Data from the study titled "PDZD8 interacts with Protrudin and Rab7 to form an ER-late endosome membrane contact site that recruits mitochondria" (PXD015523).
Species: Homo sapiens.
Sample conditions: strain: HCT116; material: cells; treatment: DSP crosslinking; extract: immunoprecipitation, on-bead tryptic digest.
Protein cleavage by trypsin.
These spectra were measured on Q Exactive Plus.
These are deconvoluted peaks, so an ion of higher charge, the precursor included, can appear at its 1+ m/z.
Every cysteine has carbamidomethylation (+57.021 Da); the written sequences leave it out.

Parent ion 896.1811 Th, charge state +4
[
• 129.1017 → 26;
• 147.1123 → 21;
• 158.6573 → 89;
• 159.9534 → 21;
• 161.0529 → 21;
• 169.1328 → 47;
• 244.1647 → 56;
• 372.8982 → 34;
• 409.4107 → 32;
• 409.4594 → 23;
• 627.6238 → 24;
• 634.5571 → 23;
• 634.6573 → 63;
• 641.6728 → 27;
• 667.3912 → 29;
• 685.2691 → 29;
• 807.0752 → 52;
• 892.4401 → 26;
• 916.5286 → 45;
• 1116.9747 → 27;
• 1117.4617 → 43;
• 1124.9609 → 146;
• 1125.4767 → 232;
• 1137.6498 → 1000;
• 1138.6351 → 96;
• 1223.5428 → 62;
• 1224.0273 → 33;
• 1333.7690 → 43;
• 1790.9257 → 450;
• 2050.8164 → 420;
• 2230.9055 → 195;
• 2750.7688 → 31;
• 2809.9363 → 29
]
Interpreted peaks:
147.1123	y1
244.1647	y2
1137.6498	y10
1333.7690	y12
667.3912	y12++
2050.8164	b17
1124.9609	b19++
129.1017	y1-H2O
2230.9055	b19-H2O
Matches:
  SQKEEDEQEDLTKDMEDPTPVPNIEEVVLPK (confidence 60%)